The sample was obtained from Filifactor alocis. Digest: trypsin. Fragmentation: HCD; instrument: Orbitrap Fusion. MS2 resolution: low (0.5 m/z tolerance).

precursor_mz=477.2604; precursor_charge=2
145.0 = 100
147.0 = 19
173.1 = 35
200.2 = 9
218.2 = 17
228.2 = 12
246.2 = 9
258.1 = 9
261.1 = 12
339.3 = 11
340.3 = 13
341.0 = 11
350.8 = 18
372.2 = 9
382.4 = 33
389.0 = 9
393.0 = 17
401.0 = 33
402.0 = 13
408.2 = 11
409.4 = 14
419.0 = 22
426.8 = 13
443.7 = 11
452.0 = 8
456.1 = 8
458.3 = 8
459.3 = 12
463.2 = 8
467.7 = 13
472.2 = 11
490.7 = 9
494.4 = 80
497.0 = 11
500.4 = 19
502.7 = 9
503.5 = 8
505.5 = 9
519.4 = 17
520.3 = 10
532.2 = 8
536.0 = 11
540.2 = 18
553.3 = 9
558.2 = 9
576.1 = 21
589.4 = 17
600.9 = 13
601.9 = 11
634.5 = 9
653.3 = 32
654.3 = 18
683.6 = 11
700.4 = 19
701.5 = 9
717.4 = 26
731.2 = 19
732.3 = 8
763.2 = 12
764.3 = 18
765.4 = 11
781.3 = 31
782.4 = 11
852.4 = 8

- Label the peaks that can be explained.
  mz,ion
147.0,y1
246.2,y2
540.2,y4
653.3,y5
781.3,y6
852.4,y7
426.8,y7(2+)
173.1,b2
764.3,y6-NH3
145.0,a2
654.3,y5 M+1
765.4,y6-NH3 M+1
782.4,y6 M+1

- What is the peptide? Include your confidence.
  TAQLM[Oxidation]FVK
Estimated confidence: confident

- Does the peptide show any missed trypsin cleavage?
  No missed sites.

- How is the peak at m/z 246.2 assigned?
  The annotation at m/z 246.2 is y2, which stands for the last 2 residues (VK), charge 1+.

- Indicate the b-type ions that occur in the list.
  b2.

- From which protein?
  Multifunctional fusion protein (secD, E8RKA1), residues 122 to 129.